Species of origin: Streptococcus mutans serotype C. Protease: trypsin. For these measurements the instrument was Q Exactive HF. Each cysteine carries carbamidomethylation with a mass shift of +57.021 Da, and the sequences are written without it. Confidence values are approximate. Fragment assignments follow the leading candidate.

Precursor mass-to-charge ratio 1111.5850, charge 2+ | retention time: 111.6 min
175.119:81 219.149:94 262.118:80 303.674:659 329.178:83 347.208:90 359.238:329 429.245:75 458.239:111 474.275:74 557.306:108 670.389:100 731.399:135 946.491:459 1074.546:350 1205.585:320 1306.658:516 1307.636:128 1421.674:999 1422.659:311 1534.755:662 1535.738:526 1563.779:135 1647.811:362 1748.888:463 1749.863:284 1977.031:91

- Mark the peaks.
  y1 at 175.12, y3 at 359.24, y7 at 731.40, y9 at 946.49, y10 at 1074.55, y11 at 1205.59, y12 at 1306.66, y13 at 1421.67, y14 at 1534.76, y15 at 1647.81, y16 at 1748.89, b5 at 474.28, b6-H2O at 557.31, b7-H2O at 670.39, a2 at 219.15, int(FGG) at 262.12, int(GGLT) at 329.18

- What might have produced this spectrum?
  VFGGLTLLDTMQSQSGVEAIR
ID confidence: probable, 90%

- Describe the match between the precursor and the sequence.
  m/z (calc) = 1111.5779; error = +6.4 ppm.

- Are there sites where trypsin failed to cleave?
  None.